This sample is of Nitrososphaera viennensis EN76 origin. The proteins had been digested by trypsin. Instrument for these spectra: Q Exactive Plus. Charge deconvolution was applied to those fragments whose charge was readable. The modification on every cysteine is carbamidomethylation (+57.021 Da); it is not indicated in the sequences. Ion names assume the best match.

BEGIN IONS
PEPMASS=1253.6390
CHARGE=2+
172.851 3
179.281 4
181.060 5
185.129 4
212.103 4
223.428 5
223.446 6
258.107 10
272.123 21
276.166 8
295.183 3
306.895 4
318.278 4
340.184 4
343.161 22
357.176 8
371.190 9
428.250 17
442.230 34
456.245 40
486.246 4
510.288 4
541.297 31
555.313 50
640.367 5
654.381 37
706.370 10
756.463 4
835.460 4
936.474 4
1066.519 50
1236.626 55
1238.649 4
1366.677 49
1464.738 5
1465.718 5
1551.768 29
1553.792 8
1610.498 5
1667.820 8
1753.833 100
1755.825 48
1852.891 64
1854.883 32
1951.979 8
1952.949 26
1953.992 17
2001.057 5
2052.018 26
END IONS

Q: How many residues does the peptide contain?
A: Residue count: 24.

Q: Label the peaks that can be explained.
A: y2 (276.166), y6 (706.370), y9 (1066.519), y11 (1236.626), y13 (1464.738), y14 (1551.768), y16 (1753.833), y17 (1852.891), y18 (1951.979), b2 (185.129), b4 (357.176), b5 (456.245), b6 (555.313), b7 (654.381), b16-H2O (1553.792), a5 (428.250), internal DGV (272.123), internal DGVV (371.190)

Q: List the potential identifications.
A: AIDGVVVVSDSVEGIMTQTETVTR, 99%